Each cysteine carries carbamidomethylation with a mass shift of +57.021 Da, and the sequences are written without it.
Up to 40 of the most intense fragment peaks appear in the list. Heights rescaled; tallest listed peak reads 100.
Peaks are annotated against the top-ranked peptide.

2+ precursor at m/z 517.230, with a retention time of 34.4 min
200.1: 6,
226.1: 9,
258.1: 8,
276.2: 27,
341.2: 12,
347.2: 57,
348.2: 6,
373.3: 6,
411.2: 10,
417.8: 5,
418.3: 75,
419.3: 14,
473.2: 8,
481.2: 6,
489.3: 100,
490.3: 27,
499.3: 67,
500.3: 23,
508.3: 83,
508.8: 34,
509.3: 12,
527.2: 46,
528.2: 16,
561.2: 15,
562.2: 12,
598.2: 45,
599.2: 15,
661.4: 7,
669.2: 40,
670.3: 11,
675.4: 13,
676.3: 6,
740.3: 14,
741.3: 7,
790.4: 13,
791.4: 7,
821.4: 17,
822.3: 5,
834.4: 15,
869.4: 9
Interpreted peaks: 276.2 = y2 +EK, 347.2 = y3 +A, 418.3 = y4 +A, 489.3 = y5 +A, 675.4 = y6 +W, 790.4 = y7 +D, 258.1 = y2-H2O, 226.1 = b2-H2O, 341.2 = b3-H2O, 527.2 = b4-H2O, 598.2 = b5-H2O, 669.2 = b6-H2O, 740.3 = b7-H2O, 869.4 = b8-H2O, 508.3 = precursor-H2O++, 419.3 = y4 iso1, 490.3 = y5 iso1, 676.3 = y6 iso1, 791.4 = y7 iso1
Possible peptides:
  ENDWAAAEK, 0.99
PTMs: none
Calculated mass: 1032.4512 Da
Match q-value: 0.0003
Protein: PH domain-containing protein (AB1Y20_021745, A0AB34JLH7)
Position in protein: 534-542
Species: Prymnesium parvum
Order not fixed by the main ion series: E1-N2, E8-K9

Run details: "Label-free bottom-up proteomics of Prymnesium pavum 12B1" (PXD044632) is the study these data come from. Species of origin: Prymnesium parvum. Lyophilized cells lysed in urea/SDS buffer, sonicated, reduced (DTT), alkylated (IAA), trypsin digested; nanoLC C18 (150 mm) 183-min gradient, Orbitrap Fusion positive mode, data-dependent HCD with ion-trap MS2. Sample details: strain: 12B1; material: lyophilized cell pellet; extract: tryptic peptides (urea/SDS lysate). Enzyme: trypsin. For these measurements the instrument was Orbitrap Fusion and fragmentation was done by CID. MS2 resolution: low (0.5 m/z tolerance).